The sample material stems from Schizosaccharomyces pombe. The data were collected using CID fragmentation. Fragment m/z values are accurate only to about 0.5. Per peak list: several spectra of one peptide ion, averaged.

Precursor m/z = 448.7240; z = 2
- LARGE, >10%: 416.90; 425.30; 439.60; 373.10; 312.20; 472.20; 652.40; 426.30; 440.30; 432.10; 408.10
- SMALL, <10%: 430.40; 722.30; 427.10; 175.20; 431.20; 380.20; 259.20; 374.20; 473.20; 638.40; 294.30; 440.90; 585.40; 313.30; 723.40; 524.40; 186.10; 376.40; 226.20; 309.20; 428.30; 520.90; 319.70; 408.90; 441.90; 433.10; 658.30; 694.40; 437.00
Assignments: 175.20 (y1), 259.20 (b2), 312.20 (y2), 319.70 (y5^2+), 373.10 (b3), 374.20 (b3 M+1), 425.30 (y3), 426.30 (y3 M+1), 439.60 (p-H2O^2+), 472.20 (b4), 473.20 (b4 M+1), 524.40 (y4), 585.40 (b5), 638.40 (y5), 694.40 (a6), 722.30 (b6), 723.40 (b6 M+1)
Call: Q(pyro)M(ox)NVIHR 99%
Formula: C37H61N13O11S; Calculated mass: 895.4334 Da; Explained intensity: 54%; Backbone bonds with an ion: 5 of 6; Order not fixed by the main ion series: Q1-M2